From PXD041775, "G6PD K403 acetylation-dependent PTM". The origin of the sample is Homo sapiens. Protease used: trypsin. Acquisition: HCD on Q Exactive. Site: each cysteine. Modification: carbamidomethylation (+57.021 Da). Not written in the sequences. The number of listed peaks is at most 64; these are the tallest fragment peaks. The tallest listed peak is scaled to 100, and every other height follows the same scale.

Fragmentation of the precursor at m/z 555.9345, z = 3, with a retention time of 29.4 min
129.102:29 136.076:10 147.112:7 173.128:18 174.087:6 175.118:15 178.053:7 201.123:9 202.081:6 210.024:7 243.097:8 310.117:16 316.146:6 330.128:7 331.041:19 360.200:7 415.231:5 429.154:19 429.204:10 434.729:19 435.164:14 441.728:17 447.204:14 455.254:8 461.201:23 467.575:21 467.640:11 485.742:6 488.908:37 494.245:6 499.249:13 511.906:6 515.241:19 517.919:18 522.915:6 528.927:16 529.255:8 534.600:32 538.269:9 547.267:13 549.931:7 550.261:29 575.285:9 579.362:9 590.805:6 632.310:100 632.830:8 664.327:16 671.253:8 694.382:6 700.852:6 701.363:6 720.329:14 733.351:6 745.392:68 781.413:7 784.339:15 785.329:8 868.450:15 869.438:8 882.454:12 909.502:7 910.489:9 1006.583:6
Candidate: NSHM[Oxidation]NALHLGSQANR
Chance of being right: 99%
Chemical formula: C66H108N26O23S | Monoisotopic mass: 1664.7801 Da | Bonds covered: 11 of 14 | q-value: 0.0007 | Species: Homo sapiens | Specificity: one end was not made by the enzyme
Assignments: 174.087 = a2, 175.118 = y1, 202.081 = b2, 360.200 = y3, 441.728 = y8++, 461.201 = b8++, 488.908 = y13+++, 517.919 = y14+++, 534.600 = precursor-CH4SO+++, 549.931 = precursor-H2O+++, 550.261 = precursor-NH3+++, 575.285 = y5, 590.805 = y11++, 632.310 = y6, 664.327 = y12++, 671.253 = b6, 745.392 = y7, 784.339 = b7, 882.454 = y8